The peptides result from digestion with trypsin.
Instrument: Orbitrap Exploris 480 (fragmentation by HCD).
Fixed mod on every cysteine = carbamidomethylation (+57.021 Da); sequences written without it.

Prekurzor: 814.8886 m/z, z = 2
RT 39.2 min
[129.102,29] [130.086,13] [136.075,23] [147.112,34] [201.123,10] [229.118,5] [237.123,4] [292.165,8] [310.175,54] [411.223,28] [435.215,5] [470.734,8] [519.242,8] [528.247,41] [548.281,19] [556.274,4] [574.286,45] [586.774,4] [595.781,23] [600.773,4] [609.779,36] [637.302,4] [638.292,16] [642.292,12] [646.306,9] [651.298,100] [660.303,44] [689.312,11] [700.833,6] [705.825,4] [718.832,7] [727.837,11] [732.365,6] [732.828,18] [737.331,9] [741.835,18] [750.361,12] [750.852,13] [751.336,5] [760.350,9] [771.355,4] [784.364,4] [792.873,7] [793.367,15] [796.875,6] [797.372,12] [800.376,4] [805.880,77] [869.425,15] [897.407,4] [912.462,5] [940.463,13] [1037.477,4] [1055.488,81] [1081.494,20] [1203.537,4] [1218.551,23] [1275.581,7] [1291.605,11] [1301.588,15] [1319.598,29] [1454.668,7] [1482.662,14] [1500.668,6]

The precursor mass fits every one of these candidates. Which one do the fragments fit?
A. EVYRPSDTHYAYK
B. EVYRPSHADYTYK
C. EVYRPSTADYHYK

(B)
Totals of matched b and y ions: 13 for A, 25 for B and 13 for C.

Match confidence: 99%
Peak annotations:
m/z 129.102: y1-H2O+
m/z 130.086: y1-NH3+
m/z 136.075: Y immonium
m/z 147.112: y1+
m/z 201.123: a2+
m/z 229.118: b2+
m/z 292.165: y2-H2O+
m/z 310.175: y2+
m/z 411.223: y3+
m/z 435.215: b7++
m/z 470.734: b8++
m/z 519.242: b9-H2O++
m/z 528.247: b9++
m/z 548.281: b4+
m/z 556.274: y4-H2O+
m/z 574.286: y4+
m/z 600.773: b10-H2O++
m/z 609.779: b10++
m/z 651.298: b11-H2O++
m/z 660.303: b11++
m/z 689.312: y5+
m/z 700.833: y11++
m/z 732.365: b6+
m/z 732.828: b12-H2O++
m/z 741.835: b12++
m/z 750.361: y12++
m/z 760.350: y6+
m/z 805.880: p-H2O++
m/z 869.425: b7+
m/z 897.407: y7+
m/z 912.462: a8+
m/z 940.463: b8+
m/z 1037.477: b9-H2O+
m/z 1055.488: b9+
m/z 1081.494: y9+
m/z 1218.551: b10+
m/z 1291.605: a11+
m/z 1301.588: b11-H2O+
m/z 1319.598: b11+
m/z 1454.668: a12+
m/z 1482.662: b12+